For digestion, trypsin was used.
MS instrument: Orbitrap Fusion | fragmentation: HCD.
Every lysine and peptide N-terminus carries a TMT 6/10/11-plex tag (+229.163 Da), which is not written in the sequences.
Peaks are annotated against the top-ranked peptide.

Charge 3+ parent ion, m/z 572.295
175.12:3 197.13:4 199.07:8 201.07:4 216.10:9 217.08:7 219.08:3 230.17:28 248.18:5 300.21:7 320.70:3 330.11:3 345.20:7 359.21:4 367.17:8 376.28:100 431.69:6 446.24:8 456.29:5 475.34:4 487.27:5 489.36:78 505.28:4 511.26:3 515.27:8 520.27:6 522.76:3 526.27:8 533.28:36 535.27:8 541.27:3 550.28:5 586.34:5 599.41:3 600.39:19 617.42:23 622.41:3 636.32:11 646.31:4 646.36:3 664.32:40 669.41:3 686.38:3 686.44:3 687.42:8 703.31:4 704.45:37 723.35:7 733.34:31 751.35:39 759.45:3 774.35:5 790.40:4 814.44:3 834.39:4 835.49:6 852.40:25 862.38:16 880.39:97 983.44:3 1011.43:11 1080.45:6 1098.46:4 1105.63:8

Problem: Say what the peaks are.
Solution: y1 at 376.28; b6 at 880.39; y2 at 489.36; b4 at 664.32; b5 at 751.35; y4 at 704.45; b3 at 533.28; b5-H2O at 733.34; whole tag at 230.17; a6 at 852.40; y3 at 617.42; y3-NH3 at 600.39; b6-H2O at 862.38; a4 at 636.32; b7 at 1011.43; int SQ at 216.10; b2 at 446.24; b3-H2O at 515.27; int SE-H2O at 199.07; y4-NH3 at 687.42; a5 at 723.35; b1 at 345.20; int SE at 217.08; b8-H2O at 1080.45; y5 at 835.49; int SM-H2O at 201.07; b8 at 1098.46; b4-H2O at 646.31; a3 at 505.28; y4-H2O at 686.44; int SM at 219.08; a7 at 983.44; y3-H2O at 599.41

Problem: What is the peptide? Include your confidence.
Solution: DTSMSEMSQLK
Certainty: 0.99

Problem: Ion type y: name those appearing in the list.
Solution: y1, y2, y3, y4 and y5.

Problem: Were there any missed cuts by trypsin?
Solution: Zero missed sites.

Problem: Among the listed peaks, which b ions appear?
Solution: b1, b2, b3, b4, b5, b6, b7 and b8.

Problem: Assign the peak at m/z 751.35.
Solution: The m/z 751.35 peak is b5, meaning the first 5 residues (DTSMS), charge 1+.